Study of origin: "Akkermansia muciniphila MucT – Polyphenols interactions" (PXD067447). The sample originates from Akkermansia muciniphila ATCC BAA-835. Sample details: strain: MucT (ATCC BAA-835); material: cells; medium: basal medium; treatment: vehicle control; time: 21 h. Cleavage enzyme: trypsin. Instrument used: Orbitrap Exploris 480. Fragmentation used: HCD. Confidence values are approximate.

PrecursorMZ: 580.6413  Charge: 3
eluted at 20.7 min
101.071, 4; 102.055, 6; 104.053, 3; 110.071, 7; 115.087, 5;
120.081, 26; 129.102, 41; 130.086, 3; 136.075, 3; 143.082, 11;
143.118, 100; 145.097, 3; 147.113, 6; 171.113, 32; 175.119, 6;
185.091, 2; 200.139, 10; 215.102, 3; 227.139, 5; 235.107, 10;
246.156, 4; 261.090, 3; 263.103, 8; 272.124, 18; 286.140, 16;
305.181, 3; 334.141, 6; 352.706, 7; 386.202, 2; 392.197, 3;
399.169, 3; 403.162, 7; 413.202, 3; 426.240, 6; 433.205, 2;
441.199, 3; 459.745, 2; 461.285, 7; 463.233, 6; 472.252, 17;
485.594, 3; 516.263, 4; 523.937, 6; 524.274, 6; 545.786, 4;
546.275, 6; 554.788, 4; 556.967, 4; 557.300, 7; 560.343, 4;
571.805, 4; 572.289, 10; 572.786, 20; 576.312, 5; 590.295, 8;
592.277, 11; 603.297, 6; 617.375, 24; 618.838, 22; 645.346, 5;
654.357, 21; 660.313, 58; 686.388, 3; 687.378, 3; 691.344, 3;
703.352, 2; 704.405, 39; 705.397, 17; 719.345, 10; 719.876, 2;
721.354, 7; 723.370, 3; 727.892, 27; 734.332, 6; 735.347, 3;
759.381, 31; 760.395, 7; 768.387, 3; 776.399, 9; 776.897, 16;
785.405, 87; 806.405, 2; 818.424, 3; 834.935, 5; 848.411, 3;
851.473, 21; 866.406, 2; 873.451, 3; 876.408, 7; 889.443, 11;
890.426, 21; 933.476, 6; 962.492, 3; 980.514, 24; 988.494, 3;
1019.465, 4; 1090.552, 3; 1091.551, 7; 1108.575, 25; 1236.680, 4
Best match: AVDFAKQEFSGVRTGK, 0.99
Formula: C77H122N22O24
Share of listed intensity explained: 63%
Cleavages seen: 13 of 15
Protein: Ribosome-recycling factor (frr, B2UKL9)
Residues: 17-32
Protein's organism: Akkermansia muciniphila
Neutral mass: 1738.902 Da
Order not fixed by the main ion series: G11-V12, T14-G15
Annotation:
mz,ion
147.113,y(1) +K
305.181,y(3) +TG
461.285,y(4) +R
617.375,y(6) +GV
704.405,y(7) +S
352.706,y(7) 2+
851.473,y(8) +F
426.240,y(8) 2+
980.514,y(9) +E
1108.575,y(10) +Q
554.788,y(10) 2+
1236.680,y(11) +K
618.838,y(11) 2+
654.357,y(12) 2+ +A
727.892,y(13) 2+ +F
485.594,y(13) 3+
785.405,y(14) 2+ +D
523.937,y(14) 3+
834.935,y(15) 2+ +V
171.113,b(2) +AV
286.140,b(3) +D
433.205,b(4) +F
760.395,b(7) +AKQ
889.443,b(8) +E
129.102,y(1)-H2O
130.086,y(1)-NH3
686.388,y(7)-H2O
687.378,y(7)-NH3
1091.551,y(10)-NH3
545.786,y(10)-H2O 2+
546.275,y(10)-NH3 2+
645.346,y(12)-H2O 2+
776.399,y(14)-H2O 2+
776.897,y(14)-NH3 2+
143.118,a(2)
200.139,int AK
215.102,int VD
235.107,int FS
263.103,int DF
334.141,int DFA
386.202,int KQE
101.071,imm. Q
102.055,imm. E
120.081,imm. F
524.274,y(14) 3+ isotope